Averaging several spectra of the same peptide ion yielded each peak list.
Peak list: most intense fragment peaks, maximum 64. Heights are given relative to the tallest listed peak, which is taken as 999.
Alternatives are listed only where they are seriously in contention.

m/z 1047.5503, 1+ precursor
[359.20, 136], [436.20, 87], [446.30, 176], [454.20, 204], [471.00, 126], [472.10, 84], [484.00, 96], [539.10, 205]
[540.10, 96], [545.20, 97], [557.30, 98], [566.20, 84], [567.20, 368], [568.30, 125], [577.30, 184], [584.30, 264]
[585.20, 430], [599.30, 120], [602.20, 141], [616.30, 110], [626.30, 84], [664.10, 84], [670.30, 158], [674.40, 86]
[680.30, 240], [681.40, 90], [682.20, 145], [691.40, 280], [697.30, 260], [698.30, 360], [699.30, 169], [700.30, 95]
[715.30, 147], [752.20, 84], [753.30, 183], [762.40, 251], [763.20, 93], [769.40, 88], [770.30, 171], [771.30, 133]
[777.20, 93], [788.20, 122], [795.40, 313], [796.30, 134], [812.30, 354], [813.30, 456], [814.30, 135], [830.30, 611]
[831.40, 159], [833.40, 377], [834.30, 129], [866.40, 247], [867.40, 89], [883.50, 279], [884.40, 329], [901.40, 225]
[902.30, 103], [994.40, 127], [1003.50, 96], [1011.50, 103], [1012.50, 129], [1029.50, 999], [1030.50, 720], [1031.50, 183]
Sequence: LTAANMLDAK
Posterior probability: 99%
Mods: none
Elemental formula: C44H78N12O15S
Backbone bonds with an ion: 8 of 9
Annotated peaks:
  1029.50 precursor-H2O
  830.30 b8
  833.40 y8
  812.30 b8-H2O
  884.40 b9-NH3
  691.40 y6
  883.50 b9-H2O
  584.30 b6-H2O
  697.30 b7-H2O
  762.40 y7
  901.40 b9
  577.30 y5
  446.30 y4
  831.40 b8 isotope
  715.30 b7
  602.20 b6
  834.30 y8 isotope
  902.30 b9 isotope

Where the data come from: Organism: Escherichia coli. Fragmented using CID. Fragment m/z values are accurate only to about 0.5.